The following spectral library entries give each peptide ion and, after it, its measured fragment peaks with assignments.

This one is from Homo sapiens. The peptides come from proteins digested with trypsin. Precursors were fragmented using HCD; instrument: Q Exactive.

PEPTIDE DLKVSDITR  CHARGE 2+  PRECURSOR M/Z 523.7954
102.055 ... 21 / 110.071 ... 27 / 112.087 ... 13 (imm(R-17))
120.081 ... 37 / 129.102 ... 1000 / 130.086 ... 17
136.076 ... 21 / 141.102 ... 13 / 147.112 ... 23
158.092 ... 22 (y1-17) / 159.112 ... 13 / 173.092 ... 23
173.128 ... 19 / 175.119 ... 125 (y1) / 183.055 ... 14
183.113 ... 31 / 183.149 ... 40 / 201.087 ... 13
201.123 ... 290 (a2) / 211.144 ... 12 / 228.170 ... 13 (int. KV)
229.118 ... 32 (b2) / 242.186 ... 45 (int. LK) / 252.170 ... 21
256.164 ... 16 / 259.140 ... 40 (y2-17) / 276.167 ... 24 (y2)
294.182 ... 16 / 302.134 ... 14 (int. VSD) / 339.202 ... 26 (b3-18)
341.255 ... 12 (int. LKV) / 357.213 ... 25 (b3) / 389.250 ... 174 (y3)
400.795 ... 15 / 401.226 ... 59 (y7-17^2) / 409.219 ... 25
409.739 ... 276 (y7^2) / 430.229 ... 12 (int. KVSD) / 438.270 ... 30 (b4-18)
456.280 ... 94 (b4) / 466.281 ... 81 (y8^2) / 471.273 ... 24
504.276 ... 74 (y4) / 514.788 ... 17 (precursor-18^2) / 515.285 ... 22 (precursor-17^2)
517.308 ... 13 / 518.313 ... 15 / 543.311 ... 14 (b5)
567.796 ... 12 / 574.281 ... 12 (y5-17) / 591.308 ... 675 (y5)
633.321 ... 22 / 658.340 ... 12 (b6) / 671.310 ... 12
672.364 ... 26 (y6-18) / 673.355 ... 12 (y6-17) / 690.376 ... 945 (y6)
700.361 ... 20 / 704.409 ... 15 / 761.414 ... 13
801.447 ... 16 (y7-17) / 809.448 ... 23 / 818.471 ... 276 (y7)
924.473 ... 20
Probability: 0.99

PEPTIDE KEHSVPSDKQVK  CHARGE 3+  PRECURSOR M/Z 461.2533
110.071 ... 250 (imm(H)) / 129.102 ... 1000 (y1-18) / 129.108 ... 37
130.086 ... 185 (y1-17) / 147.112 ... 254 (y1) / 159.112 ... 62
175.118 ... 63 / 200.138 ... 70 / 208.105 ... 68
225.098 ... 92 (int. HS) / 226.118 ... 31 / 232.616 ... 54 (b4-18^2)
234.144 ... 28 / 240.133 ... 75 (b2-18) / 241.621 ... 77 (b4^2)
258.144 ... 36 (b2) / 259.639 ... 37 / 267.108 ... 83 (int. EH)
268.152 ... 105 / 268.644 ... 130 / 277.158 ... 332
291.154 ... 117 (b5^2) / 300.118 ... 35 (int. PSD) / 309.130 ... 81
324.166 ... 61 (int. HSV) / 336.130 ... 61 / 356.228 ... 31 (y3-18)
357.212 ... 57 (y3-17) / 374.239 ... 73 (y3) / 377.192 ... 30 (b3-18)
382.134 ... 60 / 392.220 ... 74 (y7-18^2) / 395.202 ... 81 (b3)
401.226 ... 664 (y7^2) / 408.198 ... 96 / 420.234 ... 113
428.213 ... 120 (int. PSDK) / 431.122 ... 28 / 435.196 ... 60
443.235 ... 70 / 444.219 ... 58 / 447.196 ... 34
452.232 ... 73 / 455.576 ... 63 (precursor-17^3) / 464.224 ... 177 (b4-18)
482.234 ... 200 (b4) / 502.333 ... 125 (y4) / 538.260 ... 95
553.309 ... 69 (a5) / 553.800 ... 35 (y10-18^2) / 556.270 ... 113 (int. PSDKQ)
558.289 ... 30 / 562.803 ... 63 (y10^2) / 563.293 ... 141 (b5-18)
581.302 ... 203 (b5) / 617.360 ... 122 (y5) / 625.340 ... 138
645.336 ... 37 / 655.338 ... 220 (int. PSDKQV) / 704.391 ... 387 (y6)
714.375 ... 63 / 783.431 ... 82 (y7-18) / 801.444 ... 718 (y7)
987.537 ... 31 (y9)
Probability: 0.99

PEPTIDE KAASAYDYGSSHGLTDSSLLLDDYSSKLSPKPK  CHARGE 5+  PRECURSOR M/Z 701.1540
104.053 ... 38 / 110.071 ... 48 (imm(H)) / 120.081 ... 70
129.102 ... 277 (y1-18) / 136.075 ... 258 (imm(Y)) / 147.113 ... 52 (y1)
173.128 ... 65 (int. SL-28) / 199.180 ... 150 (int. LL-28) / 201.123 ... 67 (int. SL)
226.155 ... 115 (y2-18) / 227.175 ... 65 (int. LL) / 244.165 ... 388 (y2)
344.144 ... 54 (int. LDD) / 429.245 ... 67 (b5) / 469.313 ... 105 (y4)
556.344 ... 126 (y5) / 567.828 ... 98 (y10^2) / 592.307 ... 52 (b6)
625.342 ... 164 (y11^2) / 648.283 ... 73 (b13^2) / 669.429 ... 92 (y6)
673.851 ... 59 (y12-18^2) / 676.699 ... 37 / 677.033 ... 52
682.855 ... 600 (y12^2) / 704.827 ... 104 (b14^2) / 705.328 ... 117 (b14^2 M+1)
707.333 ... 177 (b7) / 730.393 ... 74 (y13-18^2) / 739.396 ... 1000 (y13^2)
746.343 ... 44 (b15-18^2) / 755.348 ... 86 (b15^2) / 787.437 ... 39
795.938 ... 565 (y14^2) / 804.358 ... 36 (b16-17^2) / 809.365 ... 41
812.863 ... 211 (b16^2) / 823.752 ... 38 / 824.088 ... 136
847.374 ... 169 (b17-18^2) / 852.481 ... 94 (y15^2) / 856.378 ... 122 (b17^2)
870.394 ... 37 (b8) / 881.884 ... 292 / 884.555 ... 66 (y8)
890.890 ... 604 (b18-18^2) / 896.397 ... 38 / 899.895 ... 348 (b18^2)
922.450 ... 56 / 929.930 ... 38 / 938.424 ... 38
942.440 ... 84 / 947.433 ... 235 (b19-18^2) / 956.437 ... 268 (b19^2)
971.586 ... 110 (y9) / 1009.478 ... 41 / 1012.978 ... 71 (b20^2)
1015.049 ... 37 / 1121.546 ... 49 / 1122.565 ... 52
1134.653 ... 41 (y10) / 1234.626 ... 55 / 1235.633 ... 63 (y23-18^2)
1364.706 ... 49 (y12)
Probability: 0.99

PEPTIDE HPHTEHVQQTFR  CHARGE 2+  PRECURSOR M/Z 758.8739
110.071 ... 182 (imm(H)) / 127.283 ... 13 / 129.102 ... 19
142.512 ... 14 / 166.061 ... 22 / 175.119 ... 70 (y1)
207.124 ... 38 (a2) / 209.080 ... 37 / 217.108 ... 37 (b2-18)
235.119 ... 797 (b2) / 239.114 ... 62 (int. HT) / 240.134 ... 32
276.156 ... 32 / 303.872 ... 12 / 351.166 ... 19
352.169 ... 21 / 354.166 ... 457 (b3-18) / 368.155 ... 16 (int. HTE)
387.187 ... 16 / 405.197 ... 16 / 423.234 ... 13 (y3)
458.243 ... 17 (y7^2) / 465.253 ... 42 / 482.262 ... 44
483.262 ... 71 / 518.282 ... 11 / 519.286 ... 14
551.293 ... 39 (y4) / 573.289 ... 47 (y9^2) / 584.257 ... 35 (b5-18)
584.311 ... 16 / 594.297 ... 32 / 602.270 ... 12 (b5)
612.308 ... 75 / 630.317 ... 41 / 632.810 ... 212 (y10-18^2)
641.816 ... 456 (y10^2) / 646.805 ... 11 / 679.349 ... 80 (y5)
681.338 ... 68 (y11-18^2) / 690.342 ... 311 (y11^2) / 727.854 ... 16
732.351 ... 14 / 740.400 ... 88 / 740.864 ... 114
741.355 ... 95 / 741.423 ... 16 / 749.866 ... 1000 (precursor-18^2)
778.417 ... 101 (y6) / 820.385 ... 15 (b7-18) / 860.398 ... 14
915.477 ... 196 (y7) / 1044.518 ... 183 (y8) / 1101.540 ... 21
1127.560 ... 53 (y9-18) / 1145.566 ... 568 (y9) / 1145.710 ... 19
1155.551 ... 20 / 1264.621 ... 11 (y10-18) / 1265.598 ... 21 (y10-17)
1282.626 ... 564 (y10) / 1282.801 ... 17 / 1324.617 ... 12 (b11-18)
1379.682 ... 42 (y11)
Probability: 0.99